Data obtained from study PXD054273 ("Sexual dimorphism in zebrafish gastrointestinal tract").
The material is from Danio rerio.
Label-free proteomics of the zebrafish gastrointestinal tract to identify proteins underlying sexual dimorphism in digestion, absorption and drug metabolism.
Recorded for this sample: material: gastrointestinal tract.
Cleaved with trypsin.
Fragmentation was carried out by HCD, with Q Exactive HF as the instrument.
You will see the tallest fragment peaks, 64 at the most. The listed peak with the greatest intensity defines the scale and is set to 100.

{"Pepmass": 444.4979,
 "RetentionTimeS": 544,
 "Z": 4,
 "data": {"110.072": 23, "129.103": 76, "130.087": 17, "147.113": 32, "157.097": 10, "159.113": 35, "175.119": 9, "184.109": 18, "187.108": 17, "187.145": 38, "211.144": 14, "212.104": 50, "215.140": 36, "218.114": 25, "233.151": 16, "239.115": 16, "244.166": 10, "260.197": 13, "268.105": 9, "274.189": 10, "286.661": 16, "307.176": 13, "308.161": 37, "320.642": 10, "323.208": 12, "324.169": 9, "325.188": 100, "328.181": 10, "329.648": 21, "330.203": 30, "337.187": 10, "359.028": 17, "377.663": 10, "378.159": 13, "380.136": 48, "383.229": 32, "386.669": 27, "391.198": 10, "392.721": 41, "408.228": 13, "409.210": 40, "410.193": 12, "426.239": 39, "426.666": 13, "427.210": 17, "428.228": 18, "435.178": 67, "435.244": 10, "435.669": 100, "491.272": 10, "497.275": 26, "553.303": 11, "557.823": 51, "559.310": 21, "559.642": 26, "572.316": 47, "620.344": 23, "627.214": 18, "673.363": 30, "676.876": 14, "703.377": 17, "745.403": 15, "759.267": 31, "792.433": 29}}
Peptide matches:
#1 VSVHTHPPKPNSPHIK: 99%
Mods: none | Chemical formula: C80H127N25O21 | Theoretical neutral mass: 1773.9638 Da | Precursor error: -0.8 ppm | Explained intensity: 25% | Backbone bonds with an ion: 9 of 15 | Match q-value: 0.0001 | Taxon: Danio rerio | Neutral mass: 1773.962 Da | Stretches of unproven order: T5-H6, P10-H14
Ions assigned: 129.103 y1-H2O+, 557.823 y10++, 159.113 a2+, 147.113 y1+, 792.433 y7+, 559.642 y15+++ isotope, 497.275 y13+++, 110.072 immonium H, 559.310 y15+++, 428.228 b8++, 130.087 y1-NH3+, 187.108 b2+, 745.403 y13++, 676.876 y12++, 260.197 y2+